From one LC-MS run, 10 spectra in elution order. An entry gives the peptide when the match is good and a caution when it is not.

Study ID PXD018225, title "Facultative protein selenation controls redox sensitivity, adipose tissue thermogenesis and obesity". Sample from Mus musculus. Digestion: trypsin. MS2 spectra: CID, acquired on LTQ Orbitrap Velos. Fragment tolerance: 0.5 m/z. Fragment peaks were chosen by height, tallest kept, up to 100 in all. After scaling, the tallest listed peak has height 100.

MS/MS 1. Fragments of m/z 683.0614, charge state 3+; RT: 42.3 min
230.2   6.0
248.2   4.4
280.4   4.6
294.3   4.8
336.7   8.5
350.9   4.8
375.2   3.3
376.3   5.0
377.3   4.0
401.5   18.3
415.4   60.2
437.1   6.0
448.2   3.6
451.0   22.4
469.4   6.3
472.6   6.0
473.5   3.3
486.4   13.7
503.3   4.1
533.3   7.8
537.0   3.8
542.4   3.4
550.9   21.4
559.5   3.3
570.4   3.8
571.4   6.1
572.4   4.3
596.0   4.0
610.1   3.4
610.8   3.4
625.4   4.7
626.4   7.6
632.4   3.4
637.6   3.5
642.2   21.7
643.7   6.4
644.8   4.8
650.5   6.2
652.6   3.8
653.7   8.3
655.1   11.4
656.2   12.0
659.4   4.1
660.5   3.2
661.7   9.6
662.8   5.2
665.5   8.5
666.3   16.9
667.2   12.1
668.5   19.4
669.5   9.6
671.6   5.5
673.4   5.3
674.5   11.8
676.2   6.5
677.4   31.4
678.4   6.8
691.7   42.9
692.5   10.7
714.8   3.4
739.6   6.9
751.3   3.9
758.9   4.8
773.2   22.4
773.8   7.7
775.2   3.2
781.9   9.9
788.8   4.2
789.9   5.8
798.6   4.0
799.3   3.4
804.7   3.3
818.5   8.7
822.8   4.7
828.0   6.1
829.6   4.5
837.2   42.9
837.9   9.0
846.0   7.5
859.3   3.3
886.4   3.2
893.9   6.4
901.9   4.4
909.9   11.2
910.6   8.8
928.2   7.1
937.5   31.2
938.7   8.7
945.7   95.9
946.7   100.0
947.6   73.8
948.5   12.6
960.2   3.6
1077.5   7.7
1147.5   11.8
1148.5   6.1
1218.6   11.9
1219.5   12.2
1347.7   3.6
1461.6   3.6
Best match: [TMT6plex]-K[TMT6plex]LEAAED[Dehydrated]IAYQLSR
P(correct): 85%
Alternatives: anything else (15%)
Modified residues: a TMT 6/10/11-plex tag on the N-terminus, a TMT 6/10/11-plex tag on K1 and dehydration on D7; Error: +5.3 ppm; Share of listed intensity explained: 34%; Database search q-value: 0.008
Interpreted peaks:
  375.2 y3
  415.4 b3^2
  451.0 b4^2
  486.4 b5^2 or y4-17
  503.3 y4
  550.9 b6^2
  559.5 a1
  656.2 b8^2
  665.5 y12-18^2
  666.3 y5
  674.5 y12^2
  677.4 precursor-18^3
  691.7 b9^2
  773.2 b10^2
  829.6 b3
  837.2 b11^2
  937.5 b13^2
  1147.5 y10
  1148.5 y10+i
  1218.6 y11
  1347.7 y12

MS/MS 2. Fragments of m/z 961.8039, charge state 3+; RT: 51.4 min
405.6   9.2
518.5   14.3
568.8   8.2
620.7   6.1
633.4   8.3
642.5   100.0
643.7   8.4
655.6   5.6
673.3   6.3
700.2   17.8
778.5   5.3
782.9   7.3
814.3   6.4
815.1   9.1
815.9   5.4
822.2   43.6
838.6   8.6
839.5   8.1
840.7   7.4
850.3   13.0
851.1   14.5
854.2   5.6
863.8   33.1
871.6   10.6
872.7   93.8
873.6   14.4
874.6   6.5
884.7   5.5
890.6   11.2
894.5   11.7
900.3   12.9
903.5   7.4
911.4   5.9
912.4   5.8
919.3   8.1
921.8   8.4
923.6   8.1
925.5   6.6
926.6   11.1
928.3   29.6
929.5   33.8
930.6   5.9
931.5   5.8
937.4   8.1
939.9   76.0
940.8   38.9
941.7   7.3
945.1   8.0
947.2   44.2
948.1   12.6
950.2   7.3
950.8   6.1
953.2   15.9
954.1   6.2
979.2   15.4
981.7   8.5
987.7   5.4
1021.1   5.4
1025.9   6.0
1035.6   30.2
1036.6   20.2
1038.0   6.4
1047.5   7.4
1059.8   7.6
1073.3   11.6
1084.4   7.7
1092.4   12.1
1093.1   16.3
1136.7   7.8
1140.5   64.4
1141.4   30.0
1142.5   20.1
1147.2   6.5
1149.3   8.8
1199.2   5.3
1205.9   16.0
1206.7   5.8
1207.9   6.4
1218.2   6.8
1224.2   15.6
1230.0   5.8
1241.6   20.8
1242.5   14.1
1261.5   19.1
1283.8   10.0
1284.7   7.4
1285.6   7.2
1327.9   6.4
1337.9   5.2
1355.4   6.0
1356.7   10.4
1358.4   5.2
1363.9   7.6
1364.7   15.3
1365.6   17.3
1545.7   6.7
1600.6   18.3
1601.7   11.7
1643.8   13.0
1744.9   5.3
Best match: [TMT6plex]-DT[Formyl]PENNPDTPFDFTPENYK[TMT6plex]R
P(correct): 85%
Alternatives: anything else (15%)
Modified residues: a TMT 6/10/11-plex tag on the N-terminus, formylation on T2 and a TMT 6/10/11-plex tag on K19; Error: +4.6 ppm; Share of listed intensity explained: 43%; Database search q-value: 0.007
Interpreted peaks:
  518.5 y6^2
  568.8 y7^2
  642.5 y8^2
  700.2 b4
  814.3 b5
  822.2 y11^2
  872.7 y12^2
  900.3 a6
  911.4 b6-17
  928.3 b6
  929.5 y13^2
  1035.6 y6 or y15^2
  1038.0 b16^2
  1092.4 y16^2
  1136.7 y7
  1140.5 b8
  1141.4 b8+i
  1205.9 y18^2
  1241.6 b9
  1242.5 b9+i
  1283.8 y8
  1284.7 y8+i
  1355.4 b19^2
  1545.7 y10
  1600.6 b12
  1601.7 b12+i

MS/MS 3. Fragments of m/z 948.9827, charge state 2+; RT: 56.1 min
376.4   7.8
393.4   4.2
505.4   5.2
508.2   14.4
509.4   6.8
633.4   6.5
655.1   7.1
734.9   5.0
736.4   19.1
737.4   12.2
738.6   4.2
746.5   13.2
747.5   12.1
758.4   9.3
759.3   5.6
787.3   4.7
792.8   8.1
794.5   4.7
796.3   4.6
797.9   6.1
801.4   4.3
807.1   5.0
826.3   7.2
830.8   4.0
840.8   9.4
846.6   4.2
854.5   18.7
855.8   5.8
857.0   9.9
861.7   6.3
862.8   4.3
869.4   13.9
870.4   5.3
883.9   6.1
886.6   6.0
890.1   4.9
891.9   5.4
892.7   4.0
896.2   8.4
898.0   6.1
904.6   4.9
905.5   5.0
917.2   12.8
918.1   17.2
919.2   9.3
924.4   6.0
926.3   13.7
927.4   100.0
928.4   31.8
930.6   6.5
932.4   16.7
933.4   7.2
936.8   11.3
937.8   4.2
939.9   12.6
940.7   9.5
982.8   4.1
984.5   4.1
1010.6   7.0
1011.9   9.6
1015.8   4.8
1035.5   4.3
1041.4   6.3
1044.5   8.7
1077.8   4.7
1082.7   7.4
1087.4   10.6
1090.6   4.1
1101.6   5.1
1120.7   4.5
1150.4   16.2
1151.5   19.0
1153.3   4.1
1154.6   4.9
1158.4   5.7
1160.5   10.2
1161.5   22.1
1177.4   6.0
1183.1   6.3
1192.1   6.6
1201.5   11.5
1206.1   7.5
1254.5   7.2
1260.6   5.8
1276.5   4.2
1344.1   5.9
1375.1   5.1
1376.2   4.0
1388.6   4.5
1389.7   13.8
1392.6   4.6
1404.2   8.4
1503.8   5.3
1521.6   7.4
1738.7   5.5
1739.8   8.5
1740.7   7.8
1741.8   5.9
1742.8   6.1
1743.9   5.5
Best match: [TMT6plex]-YDLDAC[Nethylmaleimide]DIQEK[TMT6plex] picked at isotope +1
P(correct): 85%
Alternatives: anything else (15%)
Modified residues: a TMT 6/10/11-plex tag on the N-terminus, N-ethylmaleimide on C6 and a TMT 6/10/11-plex tag on K11; Share of listed intensity explained: 11%; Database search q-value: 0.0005
Interpreted peaks:
  505.4 y2
  508.2 b2
  633.4 y3
  736.4 b4
  746.5 y4
  1035.5 b6
  1150.4 b7
  1160.5 y7
  1388.6 y9

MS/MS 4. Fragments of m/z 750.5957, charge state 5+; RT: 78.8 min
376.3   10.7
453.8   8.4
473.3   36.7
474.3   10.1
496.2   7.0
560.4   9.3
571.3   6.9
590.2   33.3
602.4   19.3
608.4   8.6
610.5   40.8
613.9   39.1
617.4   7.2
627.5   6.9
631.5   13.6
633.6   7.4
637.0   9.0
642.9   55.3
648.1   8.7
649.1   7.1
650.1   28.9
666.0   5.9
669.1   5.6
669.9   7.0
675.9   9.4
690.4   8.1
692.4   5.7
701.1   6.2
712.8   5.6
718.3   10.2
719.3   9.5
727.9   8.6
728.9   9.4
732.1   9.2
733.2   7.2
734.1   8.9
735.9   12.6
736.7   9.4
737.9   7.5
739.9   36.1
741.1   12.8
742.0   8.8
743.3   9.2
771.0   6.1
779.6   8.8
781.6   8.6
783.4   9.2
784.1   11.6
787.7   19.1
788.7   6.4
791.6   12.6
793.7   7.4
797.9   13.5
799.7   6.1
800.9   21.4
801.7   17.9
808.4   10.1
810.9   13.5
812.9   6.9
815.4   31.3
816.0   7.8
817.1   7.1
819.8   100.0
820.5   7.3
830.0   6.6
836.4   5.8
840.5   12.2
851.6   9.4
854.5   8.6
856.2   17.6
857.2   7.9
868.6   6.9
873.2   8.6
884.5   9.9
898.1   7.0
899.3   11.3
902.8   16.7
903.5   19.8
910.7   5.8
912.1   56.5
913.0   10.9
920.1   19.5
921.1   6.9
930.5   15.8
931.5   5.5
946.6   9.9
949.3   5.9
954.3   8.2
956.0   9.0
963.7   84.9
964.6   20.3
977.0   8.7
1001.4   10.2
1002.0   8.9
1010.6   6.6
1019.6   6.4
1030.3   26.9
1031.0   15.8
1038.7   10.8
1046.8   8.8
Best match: [TMT6plex]-K[TMT6plex]PSLVSDLPWEGASPQSPSFSGSEDSGSPK[TMT6plex] picked at isotope +1
P(correct): 98%
Modified residues: a TMT 6/10/11-plex tag on the N-terminus, a TMT 6/10/11-plex tag on K1 and a TMT 6/10/11-plex tag on K30; Share of listed intensity explained: 25%; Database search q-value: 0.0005
Interpreted peaks:
  376.3 y1
  473.3 y2
  474.3 y2+i
  560.4 y3
  590.2 y10^2
  617.4 y4
  650.1 b8^2
  791.6 b10^2
  856.2 b11^2
  884.5 b4 or b12^2
  912.1 y16^2
  920.1 b13^2
  930.5 y7-18
  963.7 b14^2
  1019.6 y19^2

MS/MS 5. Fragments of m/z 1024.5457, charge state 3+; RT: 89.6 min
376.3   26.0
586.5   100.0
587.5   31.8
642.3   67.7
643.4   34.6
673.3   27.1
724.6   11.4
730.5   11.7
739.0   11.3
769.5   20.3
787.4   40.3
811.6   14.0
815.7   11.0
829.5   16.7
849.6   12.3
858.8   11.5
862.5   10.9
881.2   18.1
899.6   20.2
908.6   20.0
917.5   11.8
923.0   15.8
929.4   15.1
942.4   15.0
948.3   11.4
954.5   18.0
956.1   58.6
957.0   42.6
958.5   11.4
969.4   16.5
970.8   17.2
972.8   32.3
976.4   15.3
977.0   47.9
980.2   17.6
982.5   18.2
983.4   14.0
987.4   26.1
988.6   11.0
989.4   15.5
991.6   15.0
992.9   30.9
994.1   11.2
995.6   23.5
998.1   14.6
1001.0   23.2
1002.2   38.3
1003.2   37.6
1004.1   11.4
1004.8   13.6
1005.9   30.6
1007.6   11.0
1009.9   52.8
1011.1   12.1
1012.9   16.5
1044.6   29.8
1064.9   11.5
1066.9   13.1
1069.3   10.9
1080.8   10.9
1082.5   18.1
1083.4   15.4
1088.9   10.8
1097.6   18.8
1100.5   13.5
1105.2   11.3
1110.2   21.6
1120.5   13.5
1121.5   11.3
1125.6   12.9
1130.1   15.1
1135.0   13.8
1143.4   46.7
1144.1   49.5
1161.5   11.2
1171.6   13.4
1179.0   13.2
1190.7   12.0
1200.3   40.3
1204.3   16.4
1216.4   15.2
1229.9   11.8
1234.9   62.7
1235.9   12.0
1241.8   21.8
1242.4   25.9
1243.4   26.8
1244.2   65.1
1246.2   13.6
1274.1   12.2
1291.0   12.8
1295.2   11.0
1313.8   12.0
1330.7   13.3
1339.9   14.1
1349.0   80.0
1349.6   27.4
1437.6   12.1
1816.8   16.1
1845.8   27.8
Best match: [TMT6plex]-AGGAGVPAFYTS[Formyl]TGYGTLVQEGGSPIK[TMT6plex]
P(correct): 15%
Alternatives: [TMT6plex]-AGGAGVPAFYTST[Formyl]GYGTLVQEGGSPIK[TMT6plex] (10%); [TMT6plex]-AGGAGVPAFYT[Formyl]STGYGTLVQEGGSPIK[TMT6plex] (10%); anything else (65%)
Interpreted peaks under the best match:
  376.3 y1
  586.5 y3
  587.5 y3+i
  642.3 b6
  643.4 b6+i
  673.3 y4
  730.5 y5
  769.5 y6-18
  787.4 y6
  829.5 b15^2
  899.6 b17-18^2 or y7-17
  908.6 b17^2
  956.1 b18-18^2
  976.4 y17^2
  1044.6 y8
  1120.5 b10
  1121.5 b10+i
  1125.6 y9-18
  1143.4 b21^2 or y9
  1171.6 b22^2
  1200.3 b23^2
  1243.4 b24^2
  1349.0 b26^2
  1437.6 b13

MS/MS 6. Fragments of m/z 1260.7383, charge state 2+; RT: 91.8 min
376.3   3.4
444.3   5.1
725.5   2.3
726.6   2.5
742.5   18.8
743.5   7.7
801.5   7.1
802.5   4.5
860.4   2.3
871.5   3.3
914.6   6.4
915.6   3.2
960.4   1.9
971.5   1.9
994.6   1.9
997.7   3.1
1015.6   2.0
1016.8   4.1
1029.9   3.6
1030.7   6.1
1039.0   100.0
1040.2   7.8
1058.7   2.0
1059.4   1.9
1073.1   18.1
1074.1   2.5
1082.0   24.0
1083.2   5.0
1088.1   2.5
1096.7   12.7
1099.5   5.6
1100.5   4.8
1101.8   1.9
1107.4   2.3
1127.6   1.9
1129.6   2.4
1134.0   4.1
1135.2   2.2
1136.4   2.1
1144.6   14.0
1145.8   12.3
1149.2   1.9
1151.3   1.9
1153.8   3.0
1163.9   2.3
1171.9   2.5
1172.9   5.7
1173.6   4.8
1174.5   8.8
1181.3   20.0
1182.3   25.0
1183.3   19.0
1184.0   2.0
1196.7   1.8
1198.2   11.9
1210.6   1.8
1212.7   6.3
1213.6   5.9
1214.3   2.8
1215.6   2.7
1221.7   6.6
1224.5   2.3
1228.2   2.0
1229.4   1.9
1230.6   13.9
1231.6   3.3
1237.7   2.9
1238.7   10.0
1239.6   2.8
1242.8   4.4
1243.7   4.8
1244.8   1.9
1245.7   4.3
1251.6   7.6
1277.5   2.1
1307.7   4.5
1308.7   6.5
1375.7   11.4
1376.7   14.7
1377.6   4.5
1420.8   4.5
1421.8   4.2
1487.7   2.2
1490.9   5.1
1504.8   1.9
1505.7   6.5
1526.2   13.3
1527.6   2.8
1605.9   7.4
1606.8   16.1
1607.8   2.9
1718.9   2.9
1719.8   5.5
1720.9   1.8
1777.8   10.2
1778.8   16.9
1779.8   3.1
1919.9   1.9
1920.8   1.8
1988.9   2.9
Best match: [TMT6plex]-VDK[TMT6plex]ITEYLC[Nethylmaleimide]EPLRK[TMT6plex] picked at isotope +1
P(correct): 99%
Modified residues: a TMT 6/10/11-plex tag on the N-terminus, a TMT 6/10/11-plex tag on K3, N-ethylmaleimide on C9 and a TMT 6/10/11-plex tag on K14; Share of listed intensity explained: 42%; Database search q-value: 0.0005
Interpreted peaks:
  376.3 y1
  444.3 b2
  725.5 y4-17
  742.5 y4
  743.5 y4+i
  801.5 b3
  802.5 b3+i
  871.5 y5
  914.6 b4
  915.6 b4+i
  997.7 b5-18
  1015.6 b5
  1039.0 y12^2
  1073.1 b13^2
  1099.5 y6
  1100.5 y6+i
  1127.6 b6-17
  1144.6 b6
  1145.8 b6+i
  1212.7 y7
  1213.6 y7+i
  1307.7 b7
  1375.7 y8
  1420.8 b8
  1421.8 b8+i
  1487.7 y9-17
  1605.9 y10
  1718.9 y11
  1777.8 b10

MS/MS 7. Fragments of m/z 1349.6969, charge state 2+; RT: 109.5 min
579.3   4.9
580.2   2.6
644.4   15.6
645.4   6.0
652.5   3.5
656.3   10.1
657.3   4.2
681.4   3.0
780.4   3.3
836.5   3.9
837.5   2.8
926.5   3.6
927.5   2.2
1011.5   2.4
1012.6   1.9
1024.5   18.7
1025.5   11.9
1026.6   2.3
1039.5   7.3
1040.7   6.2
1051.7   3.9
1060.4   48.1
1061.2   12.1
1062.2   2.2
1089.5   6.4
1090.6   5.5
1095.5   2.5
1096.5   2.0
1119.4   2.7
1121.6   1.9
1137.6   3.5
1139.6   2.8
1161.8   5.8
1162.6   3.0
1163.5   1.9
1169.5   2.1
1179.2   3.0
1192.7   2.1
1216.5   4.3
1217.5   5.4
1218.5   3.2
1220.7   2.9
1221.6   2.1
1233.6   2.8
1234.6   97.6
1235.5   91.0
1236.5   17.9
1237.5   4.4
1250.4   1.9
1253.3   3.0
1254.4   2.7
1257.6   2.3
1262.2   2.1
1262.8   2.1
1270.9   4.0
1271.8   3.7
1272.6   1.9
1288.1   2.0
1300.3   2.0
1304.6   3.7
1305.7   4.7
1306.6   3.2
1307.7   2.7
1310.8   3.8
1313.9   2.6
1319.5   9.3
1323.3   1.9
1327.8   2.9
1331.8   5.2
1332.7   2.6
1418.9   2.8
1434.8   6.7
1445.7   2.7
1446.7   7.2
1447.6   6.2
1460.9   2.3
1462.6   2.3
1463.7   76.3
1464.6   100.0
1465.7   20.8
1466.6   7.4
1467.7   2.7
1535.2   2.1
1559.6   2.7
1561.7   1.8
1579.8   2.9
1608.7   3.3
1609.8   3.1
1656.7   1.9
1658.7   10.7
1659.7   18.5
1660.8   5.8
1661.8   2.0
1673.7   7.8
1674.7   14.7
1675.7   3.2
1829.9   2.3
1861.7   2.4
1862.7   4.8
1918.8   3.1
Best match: [TMT6plex]-FSDTRPWDPLN[Deamidated]DMIQFEK[TMT6plex]
P(correct): 70%
Alternatives: [TMT6plex]-FSDTRPWDPLNDMIQFEK[TMT6plex] picked at isotope +1 (20%)
Interpreted peaks under the best match:
  579.3 b3
  780.4 y4
  836.5 b5
  1024.5 y6
  1025.5 y6+i
  1060.4 y15^2
  1119.4 b7
  1121.6 y7-18
  1139.6 y7
  1216.5 b8-18
  1217.5 b8-17
  1218.5 b8-17+i
  1234.6 b8
  1235.5 b8+i
  1446.7 y10-18
  1464.6 y10
  1465.7 y10+i
  1559.6 b11
  1561.7 y11-18
  1579.8 y11
  1656.7 b12-18
  1674.7 b12
  1675.7 b12+i
  1862.7 y13
  1918.8 b14

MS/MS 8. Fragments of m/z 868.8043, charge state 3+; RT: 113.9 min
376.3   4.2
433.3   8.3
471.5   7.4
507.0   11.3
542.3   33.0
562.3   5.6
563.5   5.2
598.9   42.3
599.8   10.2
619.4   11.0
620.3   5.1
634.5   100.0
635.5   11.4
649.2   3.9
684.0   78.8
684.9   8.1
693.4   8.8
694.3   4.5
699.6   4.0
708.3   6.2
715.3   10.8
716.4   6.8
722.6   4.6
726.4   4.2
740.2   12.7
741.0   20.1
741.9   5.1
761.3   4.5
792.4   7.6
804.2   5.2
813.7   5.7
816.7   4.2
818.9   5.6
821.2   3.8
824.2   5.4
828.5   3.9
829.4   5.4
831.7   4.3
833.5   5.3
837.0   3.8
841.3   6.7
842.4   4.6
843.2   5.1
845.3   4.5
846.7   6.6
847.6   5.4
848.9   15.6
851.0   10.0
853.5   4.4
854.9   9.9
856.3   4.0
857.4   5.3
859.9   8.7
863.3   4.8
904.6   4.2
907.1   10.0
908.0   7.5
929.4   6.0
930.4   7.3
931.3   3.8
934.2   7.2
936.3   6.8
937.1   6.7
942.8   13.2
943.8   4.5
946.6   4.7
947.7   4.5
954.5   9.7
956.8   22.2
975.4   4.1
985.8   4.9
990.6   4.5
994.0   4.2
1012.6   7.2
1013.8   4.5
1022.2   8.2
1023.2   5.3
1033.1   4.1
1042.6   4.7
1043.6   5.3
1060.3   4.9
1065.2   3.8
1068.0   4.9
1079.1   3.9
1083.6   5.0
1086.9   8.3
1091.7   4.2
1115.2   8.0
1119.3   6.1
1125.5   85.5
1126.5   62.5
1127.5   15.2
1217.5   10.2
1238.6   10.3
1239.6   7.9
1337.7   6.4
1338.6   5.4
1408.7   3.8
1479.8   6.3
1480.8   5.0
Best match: [TMT6plex]-NSGMPPGAAAIAVLPVT[Dehydrated]LDTPMNR
P(correct): 20%
Alternatives: [TMT6plex]-NSGMPPGAAAIAVLPVTLD[Dehydrated]TPMNR (10%); anything else (70%)
Interpreted peaks under the best match:
  507.0 b9^2
  542.3 b10^2
  598.9 b11^2
  619.4 b4
  620.3 b4+i
  634.5 b12^2
  684.0 b13^2
  715.3 y6-18
  740.2 b14^2
  929.4 y8
  1012.6 b9
  1083.6 b10
  1125.5 y10
  1126.5 y10+i
  1238.6 y11
  1239.6 y11+i
  1337.7 y12
  1338.6 y12+i
  1408.7 y13
  1479.8 b14
  1480.8 b14+i

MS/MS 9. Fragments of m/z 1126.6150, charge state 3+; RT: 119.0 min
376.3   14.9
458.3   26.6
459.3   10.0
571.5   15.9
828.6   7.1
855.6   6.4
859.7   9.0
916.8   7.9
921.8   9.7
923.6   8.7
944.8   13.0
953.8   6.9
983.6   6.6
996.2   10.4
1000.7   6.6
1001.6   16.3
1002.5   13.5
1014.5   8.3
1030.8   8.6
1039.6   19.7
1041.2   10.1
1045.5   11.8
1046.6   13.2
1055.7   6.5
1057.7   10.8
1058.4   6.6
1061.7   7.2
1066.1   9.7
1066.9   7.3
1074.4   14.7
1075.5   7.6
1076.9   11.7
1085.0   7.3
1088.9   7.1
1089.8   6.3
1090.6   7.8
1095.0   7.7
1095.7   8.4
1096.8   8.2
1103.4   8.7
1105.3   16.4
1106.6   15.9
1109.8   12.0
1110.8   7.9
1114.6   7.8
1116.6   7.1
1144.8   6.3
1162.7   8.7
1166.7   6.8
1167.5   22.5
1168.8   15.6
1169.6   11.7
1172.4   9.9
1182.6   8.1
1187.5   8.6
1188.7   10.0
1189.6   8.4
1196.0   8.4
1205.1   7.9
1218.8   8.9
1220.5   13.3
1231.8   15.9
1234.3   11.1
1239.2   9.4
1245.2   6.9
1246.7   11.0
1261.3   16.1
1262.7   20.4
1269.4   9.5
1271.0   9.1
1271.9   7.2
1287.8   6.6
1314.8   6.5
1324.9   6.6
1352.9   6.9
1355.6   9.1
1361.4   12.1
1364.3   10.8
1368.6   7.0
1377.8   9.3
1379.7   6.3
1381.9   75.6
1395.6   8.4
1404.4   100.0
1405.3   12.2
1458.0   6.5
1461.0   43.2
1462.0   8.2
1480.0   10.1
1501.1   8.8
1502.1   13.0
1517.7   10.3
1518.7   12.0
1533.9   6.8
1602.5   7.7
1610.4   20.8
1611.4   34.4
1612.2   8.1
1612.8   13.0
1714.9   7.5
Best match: [TMT6plex]-IDIPSVFIGESSAN[Deamidated]SLK[TMT6plex]DEFTYEK[TMT6plex]
P(correct): 80%
Alternatives: anything else (20%)
Interpreted peaks:
  376.3 y1
  458.3 b2
  459.3 b2+i
  571.5 b3
  859.7 y10^2
  983.6 b7-18
  996.2 y13^2
  1001.6 b7
  1039.6 y14^2
  1045.5 y6
  1109.8 b17^2
  1114.6 b8
  1167.5 b18^2
  1231.8 b19^2
  1262.7 y18^2
  1355.6 y20^2 or b21^2
  1404.4 y21^2
  1461.0 y22^2
  1502.1 b23^2
  1517.7 y8
  1518.7 y23^2

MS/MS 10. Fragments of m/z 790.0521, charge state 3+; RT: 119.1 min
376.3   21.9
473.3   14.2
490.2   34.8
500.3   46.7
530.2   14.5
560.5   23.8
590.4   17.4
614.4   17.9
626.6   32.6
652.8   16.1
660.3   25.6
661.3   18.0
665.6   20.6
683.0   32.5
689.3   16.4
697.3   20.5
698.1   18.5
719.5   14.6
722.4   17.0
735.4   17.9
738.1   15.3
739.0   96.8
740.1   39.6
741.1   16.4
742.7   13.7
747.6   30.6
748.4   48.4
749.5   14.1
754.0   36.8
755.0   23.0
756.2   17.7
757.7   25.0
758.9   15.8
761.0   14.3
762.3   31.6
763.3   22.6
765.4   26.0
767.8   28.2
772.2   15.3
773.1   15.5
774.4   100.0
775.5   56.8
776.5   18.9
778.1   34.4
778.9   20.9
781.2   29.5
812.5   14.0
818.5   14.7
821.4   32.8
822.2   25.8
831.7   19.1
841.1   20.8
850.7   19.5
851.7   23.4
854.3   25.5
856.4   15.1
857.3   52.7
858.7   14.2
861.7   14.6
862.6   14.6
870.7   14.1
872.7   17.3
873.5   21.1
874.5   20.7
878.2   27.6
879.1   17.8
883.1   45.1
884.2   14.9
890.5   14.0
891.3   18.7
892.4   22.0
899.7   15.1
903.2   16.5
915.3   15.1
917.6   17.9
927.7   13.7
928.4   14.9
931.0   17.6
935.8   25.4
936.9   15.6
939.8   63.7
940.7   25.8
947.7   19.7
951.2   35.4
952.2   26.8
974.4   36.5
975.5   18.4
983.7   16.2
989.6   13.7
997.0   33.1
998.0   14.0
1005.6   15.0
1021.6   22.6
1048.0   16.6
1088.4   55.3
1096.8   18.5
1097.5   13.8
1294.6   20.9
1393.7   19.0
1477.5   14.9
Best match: [TMT6plex]-WGEYWC[Nethylmaleimide]DVTVNGLDTVR picked at isotope +1
P(correct): 98%
Modified residues: a TMT 6/10/11-plex tag on the N-terminus and N-ethylmaleimide on C6; Share of listed intensity explained: 31%; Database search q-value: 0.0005
Interpreted peaks:
  473.3 b2
  490.2 y4
  660.3 y6
  697.3 b8^2
  739.0 b9-18^2
  747.6 b9^2
  765.4 b4
  774.4 y7
  775.5 y7+i
  854.3 b11^2
  873.5 y8
  883.1 b12^2
  939.8 b13^2
  951.2 b5
  952.2 b5+i
  974.4 y9
  975.5 y9+i
  997.0 b14^2
  1294.6 b7
  1393.7 b8